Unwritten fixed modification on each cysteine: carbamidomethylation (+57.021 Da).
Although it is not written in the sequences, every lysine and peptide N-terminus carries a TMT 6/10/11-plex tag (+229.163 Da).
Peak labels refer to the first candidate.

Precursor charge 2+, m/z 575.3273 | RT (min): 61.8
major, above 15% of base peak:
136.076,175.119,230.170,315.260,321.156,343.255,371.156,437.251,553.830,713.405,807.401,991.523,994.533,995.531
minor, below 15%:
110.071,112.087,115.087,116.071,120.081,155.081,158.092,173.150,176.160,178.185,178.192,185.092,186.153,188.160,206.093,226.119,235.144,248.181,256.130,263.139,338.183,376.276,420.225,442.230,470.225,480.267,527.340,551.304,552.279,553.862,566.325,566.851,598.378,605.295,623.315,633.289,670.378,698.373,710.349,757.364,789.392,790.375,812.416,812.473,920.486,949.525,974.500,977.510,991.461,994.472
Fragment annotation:
230.170	intact tag
807.401	y7
713.405	b5
175.119	y1
437.251	y3
343.255	b1
315.260	a1
136.076	immonium Y
371.156	int PSAD
321.156	y2-NH3
158.092	y1-NH3
812.473	b6
566.325	prec-H2O^2+
338.183	y2
470.225	int PSADV
710.349	y6
598.378	b4
790.375	y7-NH3
112.087	immonium R-NH3
623.315	y5
789.392	y7-H2O
185.092	int PS
633.289	int PSADVY
263.139	int VY
235.144	int VY-CO
527.340	b3
552.279	y4
420.225	y3-NH3
256.130	int PSA
Suggested sequence: LPSADVYR
Est. probability: 99%
Modifications: only the fixed ones
Precursor mass error: +0.7 ppm
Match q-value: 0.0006
From protein: Son of sevenless homolog 1 (SOS1, Q07889)
Taxon: Homo sapiens
Likely also present: YSAFNYR, charge 2, m/z 575.30; its peaks: b2 480.267, b3 551.304, b4 698.373, y6 757.364, b5 812.416

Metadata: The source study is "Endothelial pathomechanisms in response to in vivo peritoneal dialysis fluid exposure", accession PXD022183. Sample source (organism): Homo sapiens. Enzyme: trypsin. Acquired on Q Exactive with HCD.